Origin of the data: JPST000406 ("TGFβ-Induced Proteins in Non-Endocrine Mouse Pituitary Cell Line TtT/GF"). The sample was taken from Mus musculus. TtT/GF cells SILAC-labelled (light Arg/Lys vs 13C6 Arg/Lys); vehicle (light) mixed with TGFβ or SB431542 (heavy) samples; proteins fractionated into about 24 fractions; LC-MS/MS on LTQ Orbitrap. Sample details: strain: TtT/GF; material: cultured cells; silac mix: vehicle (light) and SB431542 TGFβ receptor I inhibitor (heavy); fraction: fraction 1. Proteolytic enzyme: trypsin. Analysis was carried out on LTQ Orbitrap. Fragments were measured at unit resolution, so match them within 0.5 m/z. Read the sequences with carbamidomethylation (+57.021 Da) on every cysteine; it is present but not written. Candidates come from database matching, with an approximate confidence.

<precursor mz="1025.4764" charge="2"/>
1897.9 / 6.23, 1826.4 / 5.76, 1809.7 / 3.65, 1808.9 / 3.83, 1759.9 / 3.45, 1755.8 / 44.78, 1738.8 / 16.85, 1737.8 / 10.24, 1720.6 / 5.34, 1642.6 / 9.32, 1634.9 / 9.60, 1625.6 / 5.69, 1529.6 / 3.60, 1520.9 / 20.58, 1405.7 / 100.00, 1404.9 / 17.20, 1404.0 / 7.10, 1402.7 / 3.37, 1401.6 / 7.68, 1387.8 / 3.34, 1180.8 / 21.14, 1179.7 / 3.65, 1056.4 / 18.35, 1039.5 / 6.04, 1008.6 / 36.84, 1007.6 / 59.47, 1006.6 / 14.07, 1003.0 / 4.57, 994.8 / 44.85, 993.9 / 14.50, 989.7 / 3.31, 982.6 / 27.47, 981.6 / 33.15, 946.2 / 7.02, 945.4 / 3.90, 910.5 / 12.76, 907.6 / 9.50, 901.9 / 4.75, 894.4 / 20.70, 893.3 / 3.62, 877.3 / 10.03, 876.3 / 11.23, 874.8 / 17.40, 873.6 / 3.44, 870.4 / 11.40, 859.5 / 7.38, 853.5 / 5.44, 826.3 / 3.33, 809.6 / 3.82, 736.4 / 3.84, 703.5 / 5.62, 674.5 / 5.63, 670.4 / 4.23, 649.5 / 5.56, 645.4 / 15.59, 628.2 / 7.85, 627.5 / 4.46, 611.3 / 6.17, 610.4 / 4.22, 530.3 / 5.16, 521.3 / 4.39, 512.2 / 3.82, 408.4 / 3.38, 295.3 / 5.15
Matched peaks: y3 = 295.3, y4 = 408.4, b5-H2O = 512.2, y5 = 521.3, b5 = 530.3, b6-H2O = 627.5, b6-NH3 = 628.2, b6 = 645.4, y6 = 649.5, y12++ = 703.5, b8-NH3 = 853.5, b8 = 870.4, y8 = 907.6, y16++ = 910.5, y9 = 994.8, b9-NH3 = 1039.5, b9 = 1056.4, y10 = 1180.8, y12-H2O = 1387.8, b12 = 1401.6, b12 M+1 = 1402.7, y12 = 1405.7, y13 = 1520.9, b13 = 1529.6, b14-NH3 = 1625.6, y14 = 1634.9, b14 = 1642.6, b15-H2O = 1737.8, b15-NH3 = 1738.8, b15 = 1755.8, b16-H2O = 1808.9, b17 = 1897.9
Peptide: DDANNDPQWSEEQLIAAK[+6.0201] (prob. 0.99)
Modifications: a heavy SILAC label on K18
Formula: C80[13C]6H130N24O34
Calculated monoisotopic mass: 2048.9383 Da
Precursor mass error: -0.0 ppm
Share of listed intensity explained: 55%
Backbone bonds with an ion: 12 of 17
Observed mass: 2048.938 Da